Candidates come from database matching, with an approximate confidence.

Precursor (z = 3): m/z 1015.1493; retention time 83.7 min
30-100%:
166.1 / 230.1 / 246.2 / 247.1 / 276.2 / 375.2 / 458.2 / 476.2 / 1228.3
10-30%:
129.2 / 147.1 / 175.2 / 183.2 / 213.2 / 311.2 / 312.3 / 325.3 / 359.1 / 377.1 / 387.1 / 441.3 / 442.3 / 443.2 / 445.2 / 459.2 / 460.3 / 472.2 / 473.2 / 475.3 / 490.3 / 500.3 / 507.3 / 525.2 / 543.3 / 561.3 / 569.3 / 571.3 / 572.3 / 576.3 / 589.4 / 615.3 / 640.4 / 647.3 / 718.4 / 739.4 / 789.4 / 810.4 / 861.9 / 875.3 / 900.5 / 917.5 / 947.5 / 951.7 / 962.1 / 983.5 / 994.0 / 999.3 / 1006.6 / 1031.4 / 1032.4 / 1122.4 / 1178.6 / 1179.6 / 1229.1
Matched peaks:
175.2: y1
246.2: y2
247.1: b2
375.2: b3
458.2: b4-H2O or y5-NH3
475.3: y5
476.2: b4
571.3: b5-H2O
576.3: y6
589.4: b5
647.3: y7
718.4: y8
789.4: y9
900.5: b8
917.5: y10
1031.4: y11
1178.6: y12
1228.3: y24++
Potential peptides:
- VM[Oxidation]QTLPDVEQAVAHAC[Carbamidomethyl]VFNQAAATGGDAR, 99%
Calculated monoisotopic mass: 3042.4288 Da | Precursor mass error: -0.9 ppm | Explained intensity: 43% | Bonds covered: 15 of 28 | Observed mass: 3042.426 Da | Stretches of unproven order: V1-M2, P6-V8, E9-V17, G25-D27

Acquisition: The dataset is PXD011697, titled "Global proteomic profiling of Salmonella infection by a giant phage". Sample conditions: organism: Salmonella enterica serovar Typhimurium; material: cells; medium: M9CA medium with glucose. The peptides result from digestion with trypsin. The mass spectrometer was Orbitrap Fusion Lumos. The fragment scans are low resolution (about ±0.5 m/z).